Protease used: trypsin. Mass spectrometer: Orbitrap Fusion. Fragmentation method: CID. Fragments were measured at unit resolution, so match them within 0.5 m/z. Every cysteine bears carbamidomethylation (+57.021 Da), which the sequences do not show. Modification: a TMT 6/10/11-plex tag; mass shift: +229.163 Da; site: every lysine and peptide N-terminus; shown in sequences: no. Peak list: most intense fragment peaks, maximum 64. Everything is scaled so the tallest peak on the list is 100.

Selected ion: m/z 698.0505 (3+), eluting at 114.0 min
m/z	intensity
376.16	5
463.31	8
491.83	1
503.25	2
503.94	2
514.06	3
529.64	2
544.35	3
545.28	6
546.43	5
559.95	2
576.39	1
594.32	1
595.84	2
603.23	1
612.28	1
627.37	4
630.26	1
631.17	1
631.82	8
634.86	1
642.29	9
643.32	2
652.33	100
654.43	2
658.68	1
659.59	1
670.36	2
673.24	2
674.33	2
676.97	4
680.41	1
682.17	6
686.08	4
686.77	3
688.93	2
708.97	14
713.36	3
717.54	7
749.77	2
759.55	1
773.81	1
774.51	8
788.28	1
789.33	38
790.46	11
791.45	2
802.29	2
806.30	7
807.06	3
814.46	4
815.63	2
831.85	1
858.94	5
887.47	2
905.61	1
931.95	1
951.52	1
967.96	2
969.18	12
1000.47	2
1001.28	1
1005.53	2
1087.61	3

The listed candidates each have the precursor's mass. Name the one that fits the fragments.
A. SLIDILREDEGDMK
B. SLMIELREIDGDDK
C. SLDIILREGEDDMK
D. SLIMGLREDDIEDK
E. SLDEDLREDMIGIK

SLDEDLREDMIGIK (E).

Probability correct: 99%
Fragment ions:
  376.16 y1
  790.46 y5
  652.33 y9^2+
  774.51 y11^2+
  545.28 b3
  789.33 b5
  717.54 b10^2+
  858.94 b13^2+
  791.45 y5 iso1